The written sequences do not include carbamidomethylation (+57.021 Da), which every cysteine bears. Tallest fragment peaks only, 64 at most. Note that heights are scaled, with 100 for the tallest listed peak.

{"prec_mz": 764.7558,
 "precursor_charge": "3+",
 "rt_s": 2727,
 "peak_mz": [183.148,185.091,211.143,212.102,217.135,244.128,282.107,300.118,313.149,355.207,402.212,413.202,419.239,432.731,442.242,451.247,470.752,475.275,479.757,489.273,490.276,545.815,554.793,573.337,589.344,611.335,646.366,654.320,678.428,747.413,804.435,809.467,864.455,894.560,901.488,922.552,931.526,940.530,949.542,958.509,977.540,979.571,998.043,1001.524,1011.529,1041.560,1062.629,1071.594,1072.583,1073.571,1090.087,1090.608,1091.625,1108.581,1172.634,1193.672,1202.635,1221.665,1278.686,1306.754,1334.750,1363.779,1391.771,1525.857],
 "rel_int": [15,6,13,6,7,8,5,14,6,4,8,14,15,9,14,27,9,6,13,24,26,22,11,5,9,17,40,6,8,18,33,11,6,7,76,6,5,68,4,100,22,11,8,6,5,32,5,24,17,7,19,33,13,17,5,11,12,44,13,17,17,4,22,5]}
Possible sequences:
#1 LPSDPTRPIIMIGPGTGVAPFR, probability 0.99
Mods: none
Chemical formula: C104H170N28O28S
Theoretical neutral mass: 2291.2460 Da
Precursor error: -0.2 ppm
Matched intensity: 82%
Bonds covered: 17 of 21
Species: Chaetomium thermophilum
Residues the ladder does not order: P5-R7, P20-R22
Peak annotations:
m/z 183.148: a2
m/z 185.091: int. PS
m/z 211.143: b2
m/z 212.102: int. GPG
m/z 282.107: int. PSD-H2O
m/z 300.118: int. PSD
m/z 313.149: int. GPGT
m/z 355.207: int. PTR
m/z 402.212: y3-NH3
m/z 413.202: b4
m/z 419.239: y3
m/z 432.731: b8²⁺
m/z 442.242: y9-H2O²⁺
m/z 451.247: y9²⁺
m/z 470.752: y10-H2O²⁺
m/z 479.757: y10²⁺
m/z 489.273: b9²⁺
m/z 490.276: y4
m/z 545.815: b10²⁺
m/z 589.344: y5
m/z 611.335: b11²⁺
m/z 646.366: y6
m/z 654.320: int. PSDPTR
m/z 678.428: int. PTRPII
m/z 747.413: y7
m/z 804.435: y8
m/z 864.455: b8
m/z 901.488: y9
m/z 931.526: y18-H2O²⁺
m/z 940.530: y18²⁺
m/z 949.542: a9
m/z 958.509: y10
m/z 977.540: b9
m/z 998.043: y19²⁺
m/z 1041.560: y20²⁺
m/z 1071.594: y11
m/z 1090.087: y21²⁺
m/z 1193.672: a11
m/z 1202.635: y12
m/z 1221.665: b11
m/z 1306.754: a12
m/z 1334.750: b12
m/z 1363.779: a13
m/z 1391.771: b13
m/z 1525.857: y15

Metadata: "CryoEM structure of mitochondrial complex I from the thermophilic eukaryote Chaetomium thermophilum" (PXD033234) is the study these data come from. Biological source: Thermochaetoides thermophila. The sample: material: purified mitochondrial complex I. The proteins had been digested by trypsin. Fragmentation: HCD; instrument: Orbitrap Fusion Lumos.